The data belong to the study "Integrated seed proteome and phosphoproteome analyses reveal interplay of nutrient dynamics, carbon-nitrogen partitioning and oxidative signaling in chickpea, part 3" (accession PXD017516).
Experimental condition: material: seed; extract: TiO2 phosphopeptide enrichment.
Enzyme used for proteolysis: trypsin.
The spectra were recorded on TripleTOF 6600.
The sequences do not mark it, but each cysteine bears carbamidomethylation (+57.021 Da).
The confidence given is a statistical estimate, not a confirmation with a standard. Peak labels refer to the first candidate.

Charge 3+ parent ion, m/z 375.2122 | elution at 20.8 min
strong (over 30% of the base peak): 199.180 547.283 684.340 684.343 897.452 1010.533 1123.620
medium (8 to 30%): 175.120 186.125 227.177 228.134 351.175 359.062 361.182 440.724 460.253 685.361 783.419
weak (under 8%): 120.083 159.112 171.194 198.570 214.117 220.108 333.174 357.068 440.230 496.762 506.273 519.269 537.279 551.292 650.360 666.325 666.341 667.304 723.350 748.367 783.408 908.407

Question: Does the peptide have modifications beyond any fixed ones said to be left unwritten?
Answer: None.

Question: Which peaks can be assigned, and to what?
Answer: 175.120 is y1 | 361.182 is y3 | 460.253 is y4 | 547.283 is y5 | 684.343 is y6 | 783.408 is y7 | 897.452 is y8 | 1010.533 is y9 | 227.177 is b2 | 666.325 is y6-H2O | 667.304 is y6-NH3 | 440.230 is y8-H2O²⁺ | 440.724 is y8-NH3²⁺ | 496.762 is y9-H2O²⁺ | 199.180 is a2 | 1123.620 is precursor | 186.125 is int. NV-CO | 214.117 is int. NV | 228.134 is int. LN | 351.175 is int. NVH

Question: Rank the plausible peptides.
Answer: LLNVHSVADR (99%)

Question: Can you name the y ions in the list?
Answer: y1, y3, y4, y5, y6, y7, y8 and y9.